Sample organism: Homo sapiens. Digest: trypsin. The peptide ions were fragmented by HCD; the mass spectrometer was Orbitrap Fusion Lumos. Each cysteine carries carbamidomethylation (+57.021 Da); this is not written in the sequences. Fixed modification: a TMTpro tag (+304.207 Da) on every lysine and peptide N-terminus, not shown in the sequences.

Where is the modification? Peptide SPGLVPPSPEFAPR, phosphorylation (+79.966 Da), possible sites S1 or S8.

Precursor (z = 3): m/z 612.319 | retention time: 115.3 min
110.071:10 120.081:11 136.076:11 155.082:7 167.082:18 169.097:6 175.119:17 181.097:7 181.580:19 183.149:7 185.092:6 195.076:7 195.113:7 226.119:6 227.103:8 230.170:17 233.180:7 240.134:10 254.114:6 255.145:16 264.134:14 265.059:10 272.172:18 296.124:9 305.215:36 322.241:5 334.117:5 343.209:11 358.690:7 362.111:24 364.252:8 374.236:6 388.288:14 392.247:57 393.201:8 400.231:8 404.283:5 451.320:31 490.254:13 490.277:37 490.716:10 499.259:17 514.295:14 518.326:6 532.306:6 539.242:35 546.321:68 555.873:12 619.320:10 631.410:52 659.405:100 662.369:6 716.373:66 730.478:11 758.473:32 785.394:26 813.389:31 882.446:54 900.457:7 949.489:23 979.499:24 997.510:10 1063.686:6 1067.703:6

b1 at 392.247, b3 at 546.321 and b4 at 659.405 can be explained by S8 but not by S1. The location is S8: SPGLVPPS(+79.97)PEFAPR.

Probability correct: 99%
Fragment ions:
120.081	immonium F
155.082	int PG
169.097	int AP
175.119	y1
195.113	int PP
227.103	int PE
255.145	y2-NH3
265.059	int PS(+79.97)
272.172	y2
305.215	whole tag
343.209	y3
358.690	y6++
362.111	int PPS(+79.97)
364.252	a1
392.247	b1
393.201	y7-H3PO4++
490.254	y9-H3PO4++
490.277	y4
490.716	y8++
518.326	a3
539.242	y9++
546.321	b3
619.320	y5
631.410	a4
659.405	b4
716.373	y6
730.478	a5
758.473	b5
785.394	y7-H3PO4
882.446	y8-H3PO4
979.499	y9-H3PO4